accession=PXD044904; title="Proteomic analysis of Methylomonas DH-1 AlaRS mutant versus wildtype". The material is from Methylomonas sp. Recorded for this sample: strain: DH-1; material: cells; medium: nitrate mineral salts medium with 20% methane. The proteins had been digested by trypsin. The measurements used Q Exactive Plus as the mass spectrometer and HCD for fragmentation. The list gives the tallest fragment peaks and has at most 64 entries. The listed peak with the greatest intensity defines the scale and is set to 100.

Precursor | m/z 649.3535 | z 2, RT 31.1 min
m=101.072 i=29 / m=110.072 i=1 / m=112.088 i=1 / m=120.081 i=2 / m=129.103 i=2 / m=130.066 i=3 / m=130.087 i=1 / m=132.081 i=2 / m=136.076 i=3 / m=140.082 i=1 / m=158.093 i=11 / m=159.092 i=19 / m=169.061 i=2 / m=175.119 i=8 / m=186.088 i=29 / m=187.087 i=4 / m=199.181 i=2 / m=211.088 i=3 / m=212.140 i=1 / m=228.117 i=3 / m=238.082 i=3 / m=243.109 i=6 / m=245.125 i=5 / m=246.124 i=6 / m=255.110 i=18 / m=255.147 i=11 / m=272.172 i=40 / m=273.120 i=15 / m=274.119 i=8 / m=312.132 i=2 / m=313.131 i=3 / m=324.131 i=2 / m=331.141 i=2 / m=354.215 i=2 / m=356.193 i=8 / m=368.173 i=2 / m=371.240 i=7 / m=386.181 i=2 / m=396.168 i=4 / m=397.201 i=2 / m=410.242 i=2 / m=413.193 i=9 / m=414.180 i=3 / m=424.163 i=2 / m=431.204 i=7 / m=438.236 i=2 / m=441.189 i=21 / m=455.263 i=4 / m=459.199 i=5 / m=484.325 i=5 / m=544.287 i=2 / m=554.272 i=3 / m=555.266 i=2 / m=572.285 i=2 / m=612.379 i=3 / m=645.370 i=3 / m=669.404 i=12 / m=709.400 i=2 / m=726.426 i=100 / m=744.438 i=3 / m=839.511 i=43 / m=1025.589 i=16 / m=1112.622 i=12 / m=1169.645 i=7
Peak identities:
175.119,y_1 +R
272.172,y_2 +P
371.240,y_3 +V
484.325,y_4 +L
612.379,y_5 +Q
669.404,y_6 +G
726.426,y_7 +G
839.511,y_8 +I
1025.589,y_9 +W
1112.622,y_10 +S
1169.645,y_11 +G
186.088,b_2 +(+57.02)-AG
273.120,b_3 +S
459.199,b_4 +W
572.285,b_5 +I
255.147,y_2-NH3
354.215,y_3-NH3
709.400,y_7-NH3
255.110,b_3-H2O
441.189,b_4-H2O
554.272,b_5-H2O
101.072,a_1
158.093,a_2
245.125,a_3
431.204,a_4
544.287,a_5
243.109,GGQ internal
246.124,SW-CO internal
274.119,SW internal
313.131,GSW-H2O internal
331.141,GSW internal
356.193,IGGQ internal
112.088,imm(R-NH3)
159.092,imm(W)
Likeliest peptide: (+57.02)-AGSWIGGQLVPR
Estimated confidence: 0.85
Modified residues: carbamidomethylation on the N-terminus
Molecular formula: C58H92N18O16
Mass error: -1.1 ppm
Bonds covered: 11 of 11
Observed mass: 1296.692 Da
Residues the ladder does not order: none